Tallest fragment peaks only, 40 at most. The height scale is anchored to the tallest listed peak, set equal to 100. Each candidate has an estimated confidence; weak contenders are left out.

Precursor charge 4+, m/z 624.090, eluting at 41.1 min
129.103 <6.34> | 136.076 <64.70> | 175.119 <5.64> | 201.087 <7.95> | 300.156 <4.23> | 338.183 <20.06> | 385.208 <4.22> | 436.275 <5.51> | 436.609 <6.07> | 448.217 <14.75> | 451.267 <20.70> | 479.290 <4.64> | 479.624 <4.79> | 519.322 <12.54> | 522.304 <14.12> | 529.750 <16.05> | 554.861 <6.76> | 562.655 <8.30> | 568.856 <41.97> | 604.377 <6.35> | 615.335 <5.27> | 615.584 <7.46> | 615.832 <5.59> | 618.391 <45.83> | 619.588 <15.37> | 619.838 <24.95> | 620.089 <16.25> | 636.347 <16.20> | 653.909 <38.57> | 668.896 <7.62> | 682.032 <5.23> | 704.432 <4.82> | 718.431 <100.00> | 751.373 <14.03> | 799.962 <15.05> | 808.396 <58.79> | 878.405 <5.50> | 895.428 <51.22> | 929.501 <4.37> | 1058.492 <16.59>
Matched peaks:
ion	m/z
y1 +R	175.119
y2 +Y	338.183
y3 +I	451.267
y4 +A	522.304
y5 +N	636.347
y6 +D	751.373
y7 +G	808.396
y8 +S	895.428
y8^2	448.217
y9 +Y	1058.492
y9^2	529.750
b10^2	519.322
b11^2 +V	568.856
b12^2 +V	618.391
b13^2 +A	653.909
b13^3	436.275
b14^2 +E	718.431
b14^3	479.290
b15^2 +Y	799.962
b16^3 +S	562.655
b18^2 +GD	929.501
y8-NH3	878.405
prec-H2O^4	619.588
prec-NH3^4	619.838
internal AE	201.087
internal VAE	300.156
internal LVGD	385.208
imm Y	136.076
b13^3+i	436.609
b14^3+i	479.624
prec-NH3^4+i	620.089
First choice: KSVKPLVGDLVVAEYSGDNAIYR (prob. 99%)
Formula: C112H181N29O35 | Calculated monoisotopic mass: 2492.3275 Da | Share of listed intensity explained: 92% | Bonds covered: 13 of 22 | Order not fixed by the main ion series: K1-L10

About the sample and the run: The sample: run type: standard. The fragmentation method was HCD. The peptides are synthetic standards.